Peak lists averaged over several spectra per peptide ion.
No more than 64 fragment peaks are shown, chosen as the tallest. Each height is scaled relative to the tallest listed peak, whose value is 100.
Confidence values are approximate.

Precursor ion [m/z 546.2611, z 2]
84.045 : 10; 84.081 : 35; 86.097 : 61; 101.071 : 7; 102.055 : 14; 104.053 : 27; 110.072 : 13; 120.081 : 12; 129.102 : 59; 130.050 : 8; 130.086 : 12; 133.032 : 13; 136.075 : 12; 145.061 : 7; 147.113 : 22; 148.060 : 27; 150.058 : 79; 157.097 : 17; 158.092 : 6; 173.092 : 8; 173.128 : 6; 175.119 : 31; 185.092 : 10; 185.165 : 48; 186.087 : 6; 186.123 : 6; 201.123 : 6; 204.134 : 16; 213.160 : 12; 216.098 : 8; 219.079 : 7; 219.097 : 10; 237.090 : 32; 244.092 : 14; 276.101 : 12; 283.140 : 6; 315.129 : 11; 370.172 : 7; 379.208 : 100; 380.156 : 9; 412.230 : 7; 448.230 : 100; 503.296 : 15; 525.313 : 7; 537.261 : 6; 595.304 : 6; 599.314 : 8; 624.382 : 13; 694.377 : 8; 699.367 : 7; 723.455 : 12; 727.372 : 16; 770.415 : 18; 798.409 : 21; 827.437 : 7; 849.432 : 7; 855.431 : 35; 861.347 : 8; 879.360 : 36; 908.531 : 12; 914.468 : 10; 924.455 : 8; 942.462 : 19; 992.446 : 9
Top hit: VIDRDQAGSM, 99%
Modifications: none
Elemental formula: C43H74N14O17S
Calculated mass: 1090.5077 Da
Backbone bonds with an ion: 7 of 9
Taxon: Escherichia coli
Marked peaks: 150.058: y1, 237.090: y2, 879.360: y8, 992.446: y9, 213.160: b2, 599.314: b5, 727.372: b6, 798.409: b7, 855.431: b8, 942.462: b9, 219.079: y2-18, 276.101: y3-18, 861.347: y8-18, 924.455: b9-18, 185.165: a2, 770.415: a7, 827.437: a8, 914.468: a9, 216.098: internal AGS, 315.129: internal DQA, 84.045: Q-17 immonium, 86.097: L/I immonium, 101.071: Q immonium, 104.053: M immonium

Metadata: Species sampled: Escherichia coli. MS/MS fragmentation: HCD.